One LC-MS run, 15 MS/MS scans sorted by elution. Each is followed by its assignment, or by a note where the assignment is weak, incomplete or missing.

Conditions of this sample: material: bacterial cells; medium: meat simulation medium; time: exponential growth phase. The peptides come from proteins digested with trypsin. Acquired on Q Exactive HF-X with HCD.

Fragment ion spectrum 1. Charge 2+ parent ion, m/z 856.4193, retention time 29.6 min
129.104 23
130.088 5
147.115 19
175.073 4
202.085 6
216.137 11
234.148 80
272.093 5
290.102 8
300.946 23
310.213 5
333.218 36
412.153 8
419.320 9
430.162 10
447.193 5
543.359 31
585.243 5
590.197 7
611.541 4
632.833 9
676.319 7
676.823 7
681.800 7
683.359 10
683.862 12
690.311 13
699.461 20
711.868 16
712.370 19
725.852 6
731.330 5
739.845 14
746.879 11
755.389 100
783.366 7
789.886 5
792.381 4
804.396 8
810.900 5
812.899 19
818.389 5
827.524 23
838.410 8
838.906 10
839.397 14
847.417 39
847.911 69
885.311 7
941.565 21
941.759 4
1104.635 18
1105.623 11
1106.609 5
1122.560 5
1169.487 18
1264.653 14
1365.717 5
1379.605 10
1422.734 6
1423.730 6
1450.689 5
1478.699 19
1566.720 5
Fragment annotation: [(129.10, "y1-H2O"), (130.09, "y1-NH3"), (147.12, "y1"), (175.07, "a2"), (216.14, "y2-H2O"), (234.15, "y2"), (272.09, "b3-H2O"), (290.10, "b3"), (333.22, "y3"), (430.16, "b5-H2O"), (543.36, "y5"), (585.24, "b10^2+"), (590.20, "b6-H2O"), (632.83, "y10^2+"), (681.80, "b12-NH3^2+"), (683.36, "y11^2+"), (683.86, "y11^2+ isotope"), (690.31, "b12^2+"), (699.46, "y6"), (711.87, "y12^2+"), (712.37, "y12^2+ isotope"), (731.33, "b13-NH3^2+"), (739.85, "b13^2+"), (746.88, "y13-NH3^2+"), (755.39, "y13^2+"), (783.37, "b14^2+"), (804.40, "y14-NH3^2+"), (812.90, "y14^2+"), (827.52, "y7"), (847.42, "precursor-H2O^2+"), (847.91, "precursor-NH3^2+"), (885.31, "b8"), (941.57, "y8"), (1104.64, "y9"), (1169.49, "b10"), (1264.65, "y10"), (1365.72, "y11"), (1379.61, "b12"), (1422.73, "y12"), (1423.73, "y12 isotope"), (1450.69, "a13"), (1478.70, "b13")]
Top candidate: SN[Deamidated]SGTC[Carbamidomethyl]YNQRPIVSK, 0.99

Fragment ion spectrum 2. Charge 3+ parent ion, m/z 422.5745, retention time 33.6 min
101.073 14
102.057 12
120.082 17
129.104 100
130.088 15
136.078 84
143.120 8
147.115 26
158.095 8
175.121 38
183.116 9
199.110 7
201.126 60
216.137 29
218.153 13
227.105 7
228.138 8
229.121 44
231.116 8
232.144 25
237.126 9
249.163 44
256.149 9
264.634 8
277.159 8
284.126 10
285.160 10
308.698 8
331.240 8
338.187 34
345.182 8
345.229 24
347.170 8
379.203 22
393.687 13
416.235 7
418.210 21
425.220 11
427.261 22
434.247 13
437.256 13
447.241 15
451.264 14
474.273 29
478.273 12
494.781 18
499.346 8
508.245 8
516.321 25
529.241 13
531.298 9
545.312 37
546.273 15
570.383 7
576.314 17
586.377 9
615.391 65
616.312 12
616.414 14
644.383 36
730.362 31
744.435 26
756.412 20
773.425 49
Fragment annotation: [(102.06, "immonium E"), (136.08, "immonium Y"), (158.10, "y1-NH3"), (175.12, "y1"), (249.16, "a2"), (277.16, "b2"), (345.18, "int SKE"), (345.23, "y3"), (379.20, "int YSK"), (416.24, "precursor-H2O^3+"), (451.26, "y8^2+"), (474.27, "y4"), (494.78, "y9^2+"), (508.25, "int YSKE"), (545.31, "y5"), (576.31, "y10^2+"), (644.38, "y6"), (773.43, "y7")]
Top candidate: LYSKEVAEAVR at M+1, 0.99

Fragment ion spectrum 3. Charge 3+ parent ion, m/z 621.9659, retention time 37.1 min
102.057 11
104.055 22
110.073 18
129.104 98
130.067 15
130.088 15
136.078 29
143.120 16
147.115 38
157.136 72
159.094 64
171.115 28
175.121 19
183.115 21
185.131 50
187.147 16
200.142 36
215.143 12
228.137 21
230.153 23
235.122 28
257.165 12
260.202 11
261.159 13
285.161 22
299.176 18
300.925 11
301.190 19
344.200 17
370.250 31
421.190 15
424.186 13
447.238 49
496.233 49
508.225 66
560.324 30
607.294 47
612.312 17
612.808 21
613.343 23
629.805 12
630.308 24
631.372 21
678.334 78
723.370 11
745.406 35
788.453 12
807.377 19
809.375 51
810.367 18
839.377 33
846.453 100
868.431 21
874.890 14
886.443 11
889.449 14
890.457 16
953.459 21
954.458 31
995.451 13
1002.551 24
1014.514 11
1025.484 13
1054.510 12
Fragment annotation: [(104.06, "immonium M"), (129.10, "y1-H2O"), (130.09, "y1-NH3"), (147.12, "y1"), (159.09, "immonium W"), (230.15, "b2"), (261.16, "y2"), (344.20, "b3"), (421.19, "y3"), (424.19, "int PPND"), (508.23, "y4"), (607.29, "y5"), (678.33, "y6"), (809.38, "y7"), (868.43, "b8"), (995.45, "y8"), (1054.51, "b9")]
Top candidate: TKNPPNDTWMAVSC[Carbamidomethyl]NK at M+1, 0.99

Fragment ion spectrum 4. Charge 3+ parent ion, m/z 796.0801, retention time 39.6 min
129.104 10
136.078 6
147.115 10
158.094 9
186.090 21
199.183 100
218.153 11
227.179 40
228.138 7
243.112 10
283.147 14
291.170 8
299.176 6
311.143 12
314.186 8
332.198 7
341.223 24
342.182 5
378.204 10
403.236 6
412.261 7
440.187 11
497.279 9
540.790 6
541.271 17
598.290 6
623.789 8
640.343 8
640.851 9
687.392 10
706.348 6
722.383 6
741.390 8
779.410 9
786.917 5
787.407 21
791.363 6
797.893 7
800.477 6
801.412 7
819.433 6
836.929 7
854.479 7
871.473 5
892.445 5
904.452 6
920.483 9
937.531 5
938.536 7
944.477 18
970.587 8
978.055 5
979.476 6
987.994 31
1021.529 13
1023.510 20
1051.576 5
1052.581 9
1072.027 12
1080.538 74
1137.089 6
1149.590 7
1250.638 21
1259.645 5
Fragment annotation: [(129.10, "y1-H2O"), (136.08, "immonium Y"), (147.12, "y1"), (158.09, "int NA-CO"), (186.09, "int NA"), (199.18, "a2"), (227.18, "b2"), (228.14, "int IN"), (291.17, "y3"), (299.18, "int INA"), (341.22, "b3"), (378.20, "y4"), (412.26, "b4"), (540.79, "y10^2+"), (541.27, "y5"), (640.34, "y6"), (741.39, "y7"), (801.41, "y15^2+"), (836.93, "y16^2+"), (854.48, "y8"), (892.45, "y17-NH3^2+"), (944.48, "y18^2+"), (979.48, "y19-NH3^2+"), (987.99, "y19^2+"), (1023.51, "y20^2+"), (1072.03, "y21-NH3^2+"), (1080.54, "y21^2+")]
Top candidate: IINASSQAGH[Carbamidomethyl]VGNPELTVYSGSK, 0.70

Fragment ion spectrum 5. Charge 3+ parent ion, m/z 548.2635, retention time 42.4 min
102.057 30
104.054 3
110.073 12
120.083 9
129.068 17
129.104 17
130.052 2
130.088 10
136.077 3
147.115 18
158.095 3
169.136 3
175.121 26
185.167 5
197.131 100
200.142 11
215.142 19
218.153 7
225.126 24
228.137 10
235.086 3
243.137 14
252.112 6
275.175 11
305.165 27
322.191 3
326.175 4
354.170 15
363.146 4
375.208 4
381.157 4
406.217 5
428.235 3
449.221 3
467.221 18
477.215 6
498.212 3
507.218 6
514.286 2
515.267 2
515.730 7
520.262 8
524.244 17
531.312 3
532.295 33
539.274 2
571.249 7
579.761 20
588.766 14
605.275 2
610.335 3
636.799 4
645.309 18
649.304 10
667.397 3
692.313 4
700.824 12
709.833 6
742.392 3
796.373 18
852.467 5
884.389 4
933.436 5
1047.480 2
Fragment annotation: [(102.06, "a1"), (104.05, "immonium M"), (110.07, "immonium H"), (120.08, "immonium F"), (129.07, "int GA"), (129.10, "y1-H2O"), (130.09, "y1-NH3"), (147.12, "y1"), (200.14, "y2-H2O"), (215.14, "a2"), (218.15, "y2"), (225.13, "b2-H2O"), (243.14, "b2"), (252.11, "int NH"), (275.18, "y3"), (326.18, "a3"), (354.17, "b3"), (363.15, "int ENH-H2O"), (381.16, "int ENH"), (406.22, "y4"), (467.22, "y8^2+"), (515.73, "y9-NH3^2+"), (520.26, "y5"), (524.24, "y9^2+"), (579.76, "y10-H2O^2+"), (588.77, "y10^2+"), (636.80, "y11-NH3^2+"), (645.31, "y11^2+"), (649.30, "y6"), (692.31, "y12-NH3^2+"), (700.82, "y12^2+"), (796.37, "y7"), (933.44, "y8"), (1047.48, "y9")]
Top candidate: EIE[Dehydrated]LENHFENMGAK, 0.80

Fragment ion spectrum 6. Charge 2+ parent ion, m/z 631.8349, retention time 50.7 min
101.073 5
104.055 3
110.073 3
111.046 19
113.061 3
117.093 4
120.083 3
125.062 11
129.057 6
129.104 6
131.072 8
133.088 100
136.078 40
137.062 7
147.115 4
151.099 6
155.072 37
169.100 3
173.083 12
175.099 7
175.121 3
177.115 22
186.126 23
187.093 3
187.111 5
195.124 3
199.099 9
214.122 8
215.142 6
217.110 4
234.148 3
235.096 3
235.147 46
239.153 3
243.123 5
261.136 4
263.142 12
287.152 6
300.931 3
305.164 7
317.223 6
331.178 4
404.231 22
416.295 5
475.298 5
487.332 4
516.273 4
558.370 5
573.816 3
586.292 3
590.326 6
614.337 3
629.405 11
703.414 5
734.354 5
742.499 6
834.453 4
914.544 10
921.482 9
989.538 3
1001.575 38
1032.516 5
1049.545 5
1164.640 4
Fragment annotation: [(101.07, "immonium Q"), (104.06, "immonium M"), (129.10, "y1-H2O"), (147.12, "y1"), (186.13, "a2"), (214.12, "b2"), (234.15, "y2"), (287.15, "y6-NH3^2+"), (475.30, "y5"), (516.27, "y10-H2O^2+"), (590.33, "y6"), (703.41, "y7"), (834.45, "y8"), (921.48, "y9"), (1032.52, "y10-NH3"), (1049.55, "y10")]
Top candidate: NVQSMIDGLASK, 0.85

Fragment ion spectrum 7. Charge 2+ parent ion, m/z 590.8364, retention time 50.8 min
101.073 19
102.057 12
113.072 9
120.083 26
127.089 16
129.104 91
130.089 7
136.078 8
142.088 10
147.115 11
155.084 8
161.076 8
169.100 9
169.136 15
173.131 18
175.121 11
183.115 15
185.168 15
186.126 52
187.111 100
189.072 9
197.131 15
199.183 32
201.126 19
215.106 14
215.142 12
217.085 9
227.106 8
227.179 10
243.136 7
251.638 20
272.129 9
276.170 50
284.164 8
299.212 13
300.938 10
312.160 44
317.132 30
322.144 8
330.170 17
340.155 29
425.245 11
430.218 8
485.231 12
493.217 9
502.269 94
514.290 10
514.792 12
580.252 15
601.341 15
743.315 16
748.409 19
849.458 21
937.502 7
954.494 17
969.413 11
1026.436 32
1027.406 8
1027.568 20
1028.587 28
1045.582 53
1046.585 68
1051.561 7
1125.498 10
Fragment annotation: no ion series assigned
Top candidate: no peptide assigned

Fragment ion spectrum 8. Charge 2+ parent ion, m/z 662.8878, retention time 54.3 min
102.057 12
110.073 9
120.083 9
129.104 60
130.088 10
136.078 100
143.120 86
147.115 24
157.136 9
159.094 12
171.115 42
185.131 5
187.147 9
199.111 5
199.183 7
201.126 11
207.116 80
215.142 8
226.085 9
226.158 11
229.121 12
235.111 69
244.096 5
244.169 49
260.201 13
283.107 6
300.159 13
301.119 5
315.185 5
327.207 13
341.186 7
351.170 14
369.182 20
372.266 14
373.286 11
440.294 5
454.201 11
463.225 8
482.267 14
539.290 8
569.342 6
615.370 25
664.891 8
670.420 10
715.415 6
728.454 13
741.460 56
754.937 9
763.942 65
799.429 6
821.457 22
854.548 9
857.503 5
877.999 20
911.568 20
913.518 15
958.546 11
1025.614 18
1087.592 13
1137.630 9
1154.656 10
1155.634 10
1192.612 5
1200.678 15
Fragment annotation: [(102.06, "immonium E"), (129.10, "y1-H2O"), (130.09, "y1-NH3"), (143.12, "a2"), (147.12, "y1"), (171.12, "b2"), (260.20, "y2"), (283.11, "int ENG-H2O"), (300.16, "b3"), (301.12, "int ENG"), (369.18, "int IAN[Ammonia-loss]S"), (373.29, "y3"), (454.20, "b5-NH3"), (670.42, "y6"), (741.46, "y7"), (854.55, "y8"), (911.57, "y9"), (1025.61, "y10"), (1137.63, "y11-NH3"), (1154.66, "y11")]
Top candidate: GIENGIAN[Ammonia-loss]SILIK, 0.70

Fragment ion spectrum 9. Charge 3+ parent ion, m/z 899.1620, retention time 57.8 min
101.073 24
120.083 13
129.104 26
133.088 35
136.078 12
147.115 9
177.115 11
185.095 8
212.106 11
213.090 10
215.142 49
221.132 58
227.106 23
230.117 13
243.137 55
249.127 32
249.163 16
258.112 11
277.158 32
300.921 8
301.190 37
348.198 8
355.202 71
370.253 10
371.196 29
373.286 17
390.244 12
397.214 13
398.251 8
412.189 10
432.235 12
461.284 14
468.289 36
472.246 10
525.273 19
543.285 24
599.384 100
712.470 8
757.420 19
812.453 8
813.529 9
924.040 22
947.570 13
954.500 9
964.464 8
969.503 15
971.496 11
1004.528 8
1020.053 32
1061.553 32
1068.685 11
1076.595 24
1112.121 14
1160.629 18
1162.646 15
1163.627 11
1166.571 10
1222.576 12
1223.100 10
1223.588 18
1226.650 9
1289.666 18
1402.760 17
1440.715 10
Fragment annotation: [(101.07, "immonium Q"), (136.08, "immonium Y"), (215.14, "a2"), (243.14, "b2"), (348.20, "int AIY"), (355.20, "int PEK"), (371.20, "b3"), (373.29, "y3"), (468.29, "int IPEK"), (472.25, "b4"), (525.27, "b5-H2O"), (543.29, "b5"), (599.38, "y5"), (712.47, "y6"), (1020.05, "y18^2+"), (1068.69, "y10"), (1076.60, "y19^2+"), (1112.12, "y20^2+"), (1162.65, "y21^2+")]
Top candidate: LEQTAIYEDSPHEIGVVTIPEKLI at M+1, 0.90

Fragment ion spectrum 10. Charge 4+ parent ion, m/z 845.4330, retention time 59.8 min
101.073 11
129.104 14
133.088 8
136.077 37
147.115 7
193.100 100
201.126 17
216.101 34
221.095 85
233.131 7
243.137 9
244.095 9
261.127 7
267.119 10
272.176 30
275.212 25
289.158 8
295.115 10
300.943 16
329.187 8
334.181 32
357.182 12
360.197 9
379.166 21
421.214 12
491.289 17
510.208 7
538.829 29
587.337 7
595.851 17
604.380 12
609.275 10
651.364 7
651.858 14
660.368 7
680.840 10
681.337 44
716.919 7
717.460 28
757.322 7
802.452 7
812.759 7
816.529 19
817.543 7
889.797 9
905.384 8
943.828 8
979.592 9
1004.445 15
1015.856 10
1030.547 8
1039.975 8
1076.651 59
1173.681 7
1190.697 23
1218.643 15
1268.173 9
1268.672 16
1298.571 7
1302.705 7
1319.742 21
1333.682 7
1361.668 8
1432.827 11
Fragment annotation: [(101.07, "immonium Q"), (129.10, "y1-H2O"), (136.08, "immonium Y"), (147.12, "y1"), (193.10, "a2"), (201.13, "int LS"), (216.10, "int SQ"), (221.10, "b2"), (233.13, "int PY-CO"), (243.14, "int LE"), (244.10, "int EN"), (261.13, "int PY"), (267.12, "int YM-CO"), (275.21, "y2"), (295.12, "int YM"), (329.19, "int LSQ"), (334.18, "b3"), (357.18, "int LEN"), (360.20, "int PYV"), (379.17, "int SQY"), (421.21, "b4"), (491.29, "y4"), (510.21, "int SQYM"), (538.83, "y9^2+"), (587.34, "y10-NH3^2+"), (595.85, "y10^2+"), (604.38, "y5"), (651.36, "y11-H2O^2+"), (651.86, "y11-NH3^2+"), (660.37, "y11^2+"), (716.92, "y12^2+"), (717.46, "y6"), (812.76, "y21^3+"), (816.53, "y7"), (943.83, "y24^3+"), (979.59, "y8"), (1076.65, "y9"), (1190.70, "y10"), (1218.64, "y21^2+"), (1268.17, "y22^2+"), (1268.67, "y22^2+ isotope"), (1302.71, "y11-NH3"), (1319.74, "y11"), (1333.68, "y23^2+"), (1432.83, "y12")]
Top candidate: GYLSQYMVTDNDKMEAVLENPYVLITDKK at M+1, 0.95

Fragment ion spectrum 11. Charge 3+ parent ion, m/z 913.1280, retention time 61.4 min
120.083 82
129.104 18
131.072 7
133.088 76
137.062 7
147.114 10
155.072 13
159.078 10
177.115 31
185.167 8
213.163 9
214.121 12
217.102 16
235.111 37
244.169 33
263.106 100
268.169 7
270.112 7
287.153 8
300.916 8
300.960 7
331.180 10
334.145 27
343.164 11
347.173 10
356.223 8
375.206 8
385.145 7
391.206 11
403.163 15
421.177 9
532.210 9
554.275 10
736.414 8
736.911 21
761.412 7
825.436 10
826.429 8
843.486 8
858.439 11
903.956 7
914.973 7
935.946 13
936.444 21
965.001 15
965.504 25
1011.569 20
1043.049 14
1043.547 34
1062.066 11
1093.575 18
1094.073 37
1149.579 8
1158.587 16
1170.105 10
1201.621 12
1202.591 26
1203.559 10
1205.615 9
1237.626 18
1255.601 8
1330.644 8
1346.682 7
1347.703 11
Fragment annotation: [(120.08, "immonium F"), (129.10, "y1-H2O"), (147.11, "y1"), (235.11, "a2"), (244.17, "y2"), (263.11, "b2"), (334.15, "b3"), (391.21, "y3"), (403.16, "b4-H2O"), (421.18, "b4"), (532.21, "b5-H2O"), (554.28, "y4"), (825.44, "y7"), (965.00, "y17^2+"), (965.50, "y17^2+ isotope"), (1043.05, "y19^2+"), (1043.55, "y19^2+ isotope"), (1093.58, "y20^2+"), (1094.07, "y20^2+ isotope"), (1149.58, "y21-NH3^2+"), (1201.62, "y22^2+"), (1330.64, "y11")]
Top candidate: FDASETGVTLAAELKDFDATVYM[Oxidation]PK at M+2, 0.90

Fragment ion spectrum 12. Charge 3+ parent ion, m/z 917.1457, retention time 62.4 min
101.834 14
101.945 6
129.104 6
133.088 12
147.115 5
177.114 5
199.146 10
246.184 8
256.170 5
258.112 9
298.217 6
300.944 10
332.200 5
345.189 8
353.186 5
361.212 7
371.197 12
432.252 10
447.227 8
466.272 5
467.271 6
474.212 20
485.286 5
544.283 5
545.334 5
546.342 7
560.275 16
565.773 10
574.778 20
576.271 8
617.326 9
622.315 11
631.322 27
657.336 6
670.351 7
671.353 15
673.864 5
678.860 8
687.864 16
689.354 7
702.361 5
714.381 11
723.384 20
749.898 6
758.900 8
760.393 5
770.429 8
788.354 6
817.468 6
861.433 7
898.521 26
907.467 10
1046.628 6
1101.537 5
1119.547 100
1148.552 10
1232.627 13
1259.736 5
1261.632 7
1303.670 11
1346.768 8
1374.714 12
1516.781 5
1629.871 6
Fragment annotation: [(129.10, "y1-H2O"), (147.12, "y1"), (256.17, "int LAA"), (298.22, "int LLA"), (332.20, "y3"), (447.23, "y4"), (544.28, "int PDFAL"), (560.28, "y10^2+"), (565.77, "b11-H2O^2+"), (574.78, "b11^2+"), (576.27, "y5"), (622.32, "b12-H2O^2+"), (631.32, "b12^2+"), (671.35, "y6-H2O"), (678.86, "b13-H2O^2+"), (687.86, "b13^2+"), (689.35, "y6"), (714.38, "b14-H2O^2+"), (723.38, "b14^2+"), (749.90, "b15-H2O^2+"), (758.90, "b15^2+"), (760.39, "y7"), (861.43, "b8"), (907.47, "y8"), (1101.54, "y10-H2O"), (1119.55, "y10"), (1148.55, "b11"), (1232.63, "y11"), (1261.63, "b12"), (1303.67, "y12"), (1374.71, "b13"), (1516.78, "b15"), (1629.87, "b16")]
Top candidate: ESFRGQGVGTELLAALPDFALEDGQK at M+1, 0.99

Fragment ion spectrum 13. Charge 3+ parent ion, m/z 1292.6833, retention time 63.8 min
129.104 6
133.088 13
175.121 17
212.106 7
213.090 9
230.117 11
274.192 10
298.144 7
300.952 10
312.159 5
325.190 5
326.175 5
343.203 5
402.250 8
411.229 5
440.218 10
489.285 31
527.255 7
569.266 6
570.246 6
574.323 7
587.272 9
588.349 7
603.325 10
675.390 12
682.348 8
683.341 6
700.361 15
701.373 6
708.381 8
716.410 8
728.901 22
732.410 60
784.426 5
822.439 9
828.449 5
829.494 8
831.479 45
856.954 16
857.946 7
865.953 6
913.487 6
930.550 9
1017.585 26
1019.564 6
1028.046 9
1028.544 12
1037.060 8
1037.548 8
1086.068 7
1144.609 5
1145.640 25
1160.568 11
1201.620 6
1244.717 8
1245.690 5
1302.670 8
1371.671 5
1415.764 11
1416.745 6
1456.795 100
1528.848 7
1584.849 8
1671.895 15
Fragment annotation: [(175.12, "y1"), (212.11, "b2-H2O"), (213.09, "b2-NH3"), (230.12, "b2"), (274.19, "y2"), (312.16, "int PDV"), (325.19, "b3-H2O"), (326.18, "b3-NH3"), (343.20, "b3"), (402.25, "y3"), (440.22, "int QPDV"), (489.29, "y4"), (527.26, "int PDVQS"), (569.27, "b5-H2O"), (570.25, "b5-NH3"), (587.27, "b5"), (588.35, "y5"), (675.39, "y6"), (682.35, "b6-H2O"), (683.34, "b6-NH3"), (700.36, "b6"), (708.38, "b12^2+"), (728.90, "y14^2+"), (732.41, "y7"), (784.43, "y15-NH3^2+"), (822.44, "b14^2+"), (828.45, "b7"), (831.48, "y8"), (856.95, "b15-H2O^2+"), (865.95, "b15^2+"), (913.49, "b16-H2O^2+"), (930.55, "y9"), (1017.59, "y10"), (1028.05, "b18-H2O^2+"), (1028.54, "b18-NH3^2+"), (1037.06, "b18^2+"), (1145.64, "y11"), (1201.62, "b21-NH3^2+"), (1244.72, "y12"), (1302.67, "b11"), (1415.76, "b12"), (1456.80, "y14"), (1528.85, "b13"), (1584.85, "y15"), (1671.90, "y16")]
Top candidate: QTIEDIKPDYVIIDSIQTMSQPDVQSVVGSVSQVR at M+1, 0.98

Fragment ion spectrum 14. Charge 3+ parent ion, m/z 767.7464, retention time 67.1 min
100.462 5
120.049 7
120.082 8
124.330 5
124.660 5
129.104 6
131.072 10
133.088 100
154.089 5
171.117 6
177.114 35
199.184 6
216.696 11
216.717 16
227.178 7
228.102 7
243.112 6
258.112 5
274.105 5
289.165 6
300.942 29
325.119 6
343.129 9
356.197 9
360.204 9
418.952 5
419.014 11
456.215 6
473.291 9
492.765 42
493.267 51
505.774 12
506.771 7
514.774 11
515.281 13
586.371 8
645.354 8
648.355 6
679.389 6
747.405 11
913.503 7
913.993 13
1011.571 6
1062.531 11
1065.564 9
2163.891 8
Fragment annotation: [(274.11, "b3"), (289.17, "y2"), (343.13, "b4-H2O"), (360.20, "y3"), (456.22, "b5-H2O"), (473.29, "y4"), (586.37, "y5"), (913.50, "y16^2+"), (1062.53, "y9")]
Top candidate: DGTSILISSHLLSEMELLANR at M+2, 0.90

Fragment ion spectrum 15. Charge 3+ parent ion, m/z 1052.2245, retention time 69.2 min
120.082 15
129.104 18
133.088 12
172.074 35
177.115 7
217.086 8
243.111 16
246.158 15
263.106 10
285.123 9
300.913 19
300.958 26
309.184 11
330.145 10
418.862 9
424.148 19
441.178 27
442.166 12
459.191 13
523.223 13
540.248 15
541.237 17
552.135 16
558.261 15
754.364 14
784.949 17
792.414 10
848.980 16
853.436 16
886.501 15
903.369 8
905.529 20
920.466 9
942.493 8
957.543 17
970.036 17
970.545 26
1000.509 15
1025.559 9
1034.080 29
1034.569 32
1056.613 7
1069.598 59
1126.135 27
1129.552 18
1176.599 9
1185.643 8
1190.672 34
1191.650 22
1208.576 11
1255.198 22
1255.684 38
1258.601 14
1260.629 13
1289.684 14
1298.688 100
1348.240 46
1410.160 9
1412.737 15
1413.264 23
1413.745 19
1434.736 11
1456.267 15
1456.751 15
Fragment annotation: [(172.07, "b2"), (217.09, "int SE"), (243.11, "b3"), (246.16, "y2"), (330.15, "b4"), (441.18, "b5-H2O"), (442.17, "b5-NH3"), (459.19, "b5"), (540.25, "b6-H2O"), (541.24, "b6-NH3"), (558.26, "b6"), (784.95, "y14^2+"), (848.98, "y15^2+"), (886.50, "y8"), (903.37, "b9"), (905.53, "y16^2+"), (957.54, "y9"), (970.04, "y17^2+"), (970.55, "y17^2+ isotope"), (1025.56, "y18-NH3^2+"), (1034.08, "y18^2+"), (1056.61, "y10"), (1069.60, "y19^2+"), (1126.14, "y20^2+"), (1185.64, "y11"), (1190.67, "y21^2+"), (1255.20, "y22^2+"), (1289.68, "y23-H2O^2+"), (1298.69, "y23^2+"), (1348.24, "y24^2+"), (1412.74, "y25^2+"), (1456.27, "y26^2+")]
Top candidate: GNASEVSEELAQELQNRLEVAGVEIIEAR at M+1, 0.99